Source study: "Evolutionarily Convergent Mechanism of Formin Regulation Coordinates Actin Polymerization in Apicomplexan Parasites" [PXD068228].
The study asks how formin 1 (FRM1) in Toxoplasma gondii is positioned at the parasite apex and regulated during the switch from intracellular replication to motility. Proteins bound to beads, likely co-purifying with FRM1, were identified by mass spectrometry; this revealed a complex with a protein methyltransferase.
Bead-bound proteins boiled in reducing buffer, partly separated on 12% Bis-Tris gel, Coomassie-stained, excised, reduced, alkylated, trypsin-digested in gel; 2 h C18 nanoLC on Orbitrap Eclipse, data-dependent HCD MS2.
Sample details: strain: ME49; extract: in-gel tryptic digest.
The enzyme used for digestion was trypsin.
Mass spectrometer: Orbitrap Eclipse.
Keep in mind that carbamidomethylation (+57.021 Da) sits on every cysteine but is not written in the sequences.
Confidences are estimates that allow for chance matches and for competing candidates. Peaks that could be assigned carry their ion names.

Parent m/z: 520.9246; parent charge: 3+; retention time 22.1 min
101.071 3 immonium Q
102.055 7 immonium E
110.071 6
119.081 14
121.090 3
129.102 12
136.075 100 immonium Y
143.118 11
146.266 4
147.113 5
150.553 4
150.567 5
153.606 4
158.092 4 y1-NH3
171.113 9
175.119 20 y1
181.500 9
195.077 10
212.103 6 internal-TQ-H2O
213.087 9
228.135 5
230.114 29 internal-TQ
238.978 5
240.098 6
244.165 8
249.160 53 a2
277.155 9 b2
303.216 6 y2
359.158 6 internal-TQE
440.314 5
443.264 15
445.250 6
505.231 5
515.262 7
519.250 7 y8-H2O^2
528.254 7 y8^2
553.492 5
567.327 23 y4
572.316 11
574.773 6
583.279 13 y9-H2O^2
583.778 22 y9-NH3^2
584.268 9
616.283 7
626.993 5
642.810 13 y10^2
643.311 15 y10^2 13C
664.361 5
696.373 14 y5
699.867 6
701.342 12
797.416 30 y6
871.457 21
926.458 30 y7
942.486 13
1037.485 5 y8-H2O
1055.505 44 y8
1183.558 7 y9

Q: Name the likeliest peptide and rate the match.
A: YLTQEETETYKR, 99%

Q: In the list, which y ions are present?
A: y1, y2, y4, y5, y6, y7, y8, y9 and y10.

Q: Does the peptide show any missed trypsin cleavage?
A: 1: after K11.

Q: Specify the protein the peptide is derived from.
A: guanylate cyclase (TGME49_254370, S8GT16), residues 2007 to 2018.